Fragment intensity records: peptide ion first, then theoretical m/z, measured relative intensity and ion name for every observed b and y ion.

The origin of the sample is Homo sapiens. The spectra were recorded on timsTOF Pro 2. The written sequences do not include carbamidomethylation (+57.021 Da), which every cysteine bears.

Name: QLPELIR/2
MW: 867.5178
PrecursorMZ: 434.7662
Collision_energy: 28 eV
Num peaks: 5
288.203 12 y2
401.287 25 y3
530.330 26 y4
627.382 100 y5
740.466 11 y6

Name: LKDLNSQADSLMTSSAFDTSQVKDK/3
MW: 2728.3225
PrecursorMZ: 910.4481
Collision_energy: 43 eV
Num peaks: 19
357.213 57 b3
390.235 49 y3
403.224 81 y7^2+
569.791 58 y10^2+
584.340 55 b5
704.394 9 y6
805.441 24 y7
920.468 22 y8
1013.475 40 b19^2+
1067.537 59 y9
1130.524 100 y21^2+
1138.574 45 y10
1170.555 33 b22^2+
1187.066 58 y22^2+
1225.606 12 y11
1244.579 40 y23^2+
1312.638 38 y12
1413.686 43 y13
1662.800 25 b16

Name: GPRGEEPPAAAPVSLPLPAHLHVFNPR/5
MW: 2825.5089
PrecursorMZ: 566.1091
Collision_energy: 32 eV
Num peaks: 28
362.175 47 b7^2+
386.215 31 y3
410.701 49 b8^2+
446.220 92 b9^2+
481.738 46 b10^2+
510.280 35 y8^2+
517.257 44 b11^2+
533.283 31 y4
545.799 21 y9^2+
565.783 20 b12^2+
594.325 100 y10^2+
626.289 37 b6
632.352 41 y5
650.867 40 y11^2+
699.394 30 y12^2+
723.342 25 b7
755.936 72 y13^2+
769.410 38 y6
799.452 39 y14^2+
820.395 18 b8
882.494 20 y7
891.432 23 b9
897.512 35 y16^2+
962.469 22 b10
1019.553 26 y8
1033.506 27 b11
1187.643 15 y10
1397.780 14 y12

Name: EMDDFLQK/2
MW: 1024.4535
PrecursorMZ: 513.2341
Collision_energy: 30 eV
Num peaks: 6
388.255 76 y3
535.324 100 y4
650.351 89 y5
751.297 51 b6
765.378 70 y6
896.418 25 y7